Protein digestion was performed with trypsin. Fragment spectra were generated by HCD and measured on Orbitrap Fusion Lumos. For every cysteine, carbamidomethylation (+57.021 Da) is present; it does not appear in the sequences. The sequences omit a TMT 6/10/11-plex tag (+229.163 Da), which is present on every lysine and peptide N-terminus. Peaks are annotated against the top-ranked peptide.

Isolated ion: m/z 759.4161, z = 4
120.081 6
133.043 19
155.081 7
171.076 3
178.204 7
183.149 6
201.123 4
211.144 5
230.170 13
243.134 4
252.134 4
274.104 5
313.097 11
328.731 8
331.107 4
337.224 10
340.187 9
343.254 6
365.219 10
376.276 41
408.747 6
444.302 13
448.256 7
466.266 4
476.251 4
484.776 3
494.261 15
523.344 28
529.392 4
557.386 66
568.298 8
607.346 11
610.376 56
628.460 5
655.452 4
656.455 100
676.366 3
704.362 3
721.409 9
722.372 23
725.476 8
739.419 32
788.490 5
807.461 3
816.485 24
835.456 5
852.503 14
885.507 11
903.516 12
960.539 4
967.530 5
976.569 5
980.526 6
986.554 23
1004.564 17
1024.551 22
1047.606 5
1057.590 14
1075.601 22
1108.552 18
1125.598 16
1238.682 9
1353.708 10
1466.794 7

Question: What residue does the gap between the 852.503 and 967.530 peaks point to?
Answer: The spacing of 115.027 matches aspartate (D), whose residue mass is 115.027.

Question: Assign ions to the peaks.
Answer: y1+ (376.276); y2+ (523.344); y3+ (610.376); y4+ (739.419); y5+ (852.503); y6+ (967.530); y7+ (1024.551); y8+ (1125.598); y9+ (1238.682); y10+ (1353.708); y11+ (1466.794); y16++ (980.526); b1+ (343.254); b2+ (444.302); b3+ (557.386); b4+ (656.455); b5+ (816.485); b6+ (903.516); b7+ (1004.564); b8+ (1075.601); y4-H2O+ (721.409); b6-H2O+ (885.507); b7-H2O+ (986.554); b8-H2O+ (1057.590); a3+ (529.392); a4+ (628.460); a5+ (788.490); a7+ (976.569); a8+ (1047.606); internal PG (155.081); internal PL-CO (183.149); internal PL (211.144); internal LE (243.134); internal PGP (252.134); internal TGD (274.104); internal PLE (340.187); internal PGPL (365.219); internal PGPLE (494.261); internal PLELD (568.298); internal PGPLEL (607.346); immonium F (120.081); immonium C(cam) (133.043); intact tag (230.170)

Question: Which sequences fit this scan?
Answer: LTLVCSTAPGPLELDLTGDLESFK (prob. 99%)

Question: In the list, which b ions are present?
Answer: b1, b2, b3, b4, b5, b6, b7 and b8.